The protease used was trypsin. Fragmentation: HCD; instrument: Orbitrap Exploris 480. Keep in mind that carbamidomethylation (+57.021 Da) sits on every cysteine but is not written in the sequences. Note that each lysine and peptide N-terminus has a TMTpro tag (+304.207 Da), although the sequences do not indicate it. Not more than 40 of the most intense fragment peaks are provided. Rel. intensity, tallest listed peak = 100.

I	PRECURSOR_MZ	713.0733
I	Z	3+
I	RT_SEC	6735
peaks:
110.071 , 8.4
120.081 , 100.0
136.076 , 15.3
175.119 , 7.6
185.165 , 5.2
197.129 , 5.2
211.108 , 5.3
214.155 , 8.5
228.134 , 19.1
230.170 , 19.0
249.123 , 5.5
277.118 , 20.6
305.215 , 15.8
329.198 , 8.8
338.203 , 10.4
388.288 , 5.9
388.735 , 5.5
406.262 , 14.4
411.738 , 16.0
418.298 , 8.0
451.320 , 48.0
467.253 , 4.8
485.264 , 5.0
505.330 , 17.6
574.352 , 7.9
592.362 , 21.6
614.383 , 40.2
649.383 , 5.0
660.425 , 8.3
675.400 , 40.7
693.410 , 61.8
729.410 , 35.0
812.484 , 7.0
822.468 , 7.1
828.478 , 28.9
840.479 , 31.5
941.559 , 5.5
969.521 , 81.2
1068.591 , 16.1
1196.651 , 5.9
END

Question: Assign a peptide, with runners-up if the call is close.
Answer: TVSTFEVQIVDYK
Reliability: very high, 99%

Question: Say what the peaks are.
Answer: 120.08 = imm(F), 136.08 = imm(Y), 228.13 = VQ internal, 249.12 = TF internal, 277.12 = FE internal, 305.22 = whole tag, 406.26 = b1, 451.32 = y1, 505.33 = b2, 574.35 = b3-H2O, 592.36 = b3, 614.38 = y2, 675.40 = b4-H2O, 693.41 = b4, 729.41 = y3, 812.48 = a5, 822.47 = b5-H2O, 828.48 = y4, 840.48 = b5, 941.56 = y5, 969.52 = b6, 1068.59 = b7, 1196.65 = b8

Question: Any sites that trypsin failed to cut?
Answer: No site was missed.

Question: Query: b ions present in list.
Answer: b1, b2, b3, b4, b5, b6, b7 and b8.

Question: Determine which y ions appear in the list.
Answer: y1, y2, y3, y4 and y5.